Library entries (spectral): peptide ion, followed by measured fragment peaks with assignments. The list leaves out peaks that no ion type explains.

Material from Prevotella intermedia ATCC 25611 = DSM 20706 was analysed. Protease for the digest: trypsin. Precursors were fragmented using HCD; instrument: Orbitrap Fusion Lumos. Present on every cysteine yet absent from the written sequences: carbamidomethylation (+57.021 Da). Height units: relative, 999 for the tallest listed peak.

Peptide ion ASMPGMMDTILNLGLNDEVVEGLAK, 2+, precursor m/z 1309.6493
  129.102		98 y1-H2O
  147.113		138 y1
  218.149		302 y2
  286.122		735 MPG internal
  359.121		142 NDE internal
  388.256		699 y4
  417.163		476 MPGM internal
  517.299		550 y5
  532.190		999 PGMMD internal
  616.367		779 y6
  715.433		170 y7
  844.480		298 y8
  1073.547		310 y10
  1243.651		671 y12
  1244.653		978 y12 isotope
  1356.734		316 y13
  1357.743		523 y13 isotope
  1453.757		168 y14-NH3
  1470.786		350 y14
  1583.856		472 y15
  1584.863		825 y15 isotope
Chance of being right: 99%

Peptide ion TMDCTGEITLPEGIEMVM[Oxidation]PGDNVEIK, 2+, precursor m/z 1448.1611
  260.197		69 y2
  270.108		49 PGD internal
  284.124		48 PEG internal
  288.119		64 TGE internal
  348.122		130 b3
  389.240		65 y3
  397.208		57 LPEG internal
  448.149		164 CTGE internal
  483.221		78 PGDNV internal
  526.253		75 PEGIE internal
  602.350		134 y5
  612.262		135 PGDNVE internal
  648.213		79 b6-H2O
  657.288		65 PEGIEM internal
  767.271		57 a7
  777.255		93 b7-H2O
  795.264		156 b7
  853.439		54 y8-H2O
  854.430		48 y8-NH3
  871.452		999 y8
  890.338		77 b8-H2O
  908.353		62 b8
  909.353		65 b8 isotope
  954.489		212 y9-CH4SO
  991.383		136 b9-H2O
  1009.395		61 b9
  1018.486		162 y9
  1117.552		76 y10
  1248.592		82 y11
  1483.746		73 y14-CH4SO
  1547.737		53 y14
  1709.838		244 y16-CH4SO
  1710.841		441 y16-CH4SO isotope
  1773.840		209 y16
  1774.840		361 y16 isotope
Chance of being right: 99%